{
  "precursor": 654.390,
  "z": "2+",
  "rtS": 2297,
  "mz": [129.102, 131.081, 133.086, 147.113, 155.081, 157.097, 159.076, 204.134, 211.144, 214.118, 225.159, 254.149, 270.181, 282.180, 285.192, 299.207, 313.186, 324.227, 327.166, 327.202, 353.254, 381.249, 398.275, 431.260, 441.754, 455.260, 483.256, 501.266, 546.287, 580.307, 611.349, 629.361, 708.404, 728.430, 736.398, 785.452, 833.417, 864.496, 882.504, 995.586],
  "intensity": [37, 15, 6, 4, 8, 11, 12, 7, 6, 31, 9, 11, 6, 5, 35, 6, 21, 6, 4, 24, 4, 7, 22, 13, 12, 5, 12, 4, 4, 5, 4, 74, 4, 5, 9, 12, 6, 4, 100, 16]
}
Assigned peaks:
147.113 y1
431.260 y5
629.361 y7
728.430 y8
785.452 y9
882.504 y10
441.754 y10^2
995.586 y11
157.097 b2
214.118 b3
313.186 b4
285.192 y3-H2O
611.349 y7-H2O
864.496 y10-H2O
129.102 a2
131.081 int TG-CO
155.081 int PG
159.076 int TG
211.144 int LP
254.149 int PGV
270.181 int GVL
327.166 int PTGA
483.256 int PTGAGV
Possible sequences:
  GVGVLPGVPTGAGVK (prob. 0.99)
Modified residues: none
Intensity explained: 77%
Measured neutral mass: 1306.765 Da
Residues the ladder does not order: G1-V2, P9-T10, G11-V14

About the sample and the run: organism=Homo sapiens. The sample: clinical group: histologically normal; time: adult; material: esophagus; extract: basic reversed-phase peptide fractionation; method: basic reversed-phase fractionation, LTQ Orbitrap Velos; fraction: 14. Fragmentation = HCD.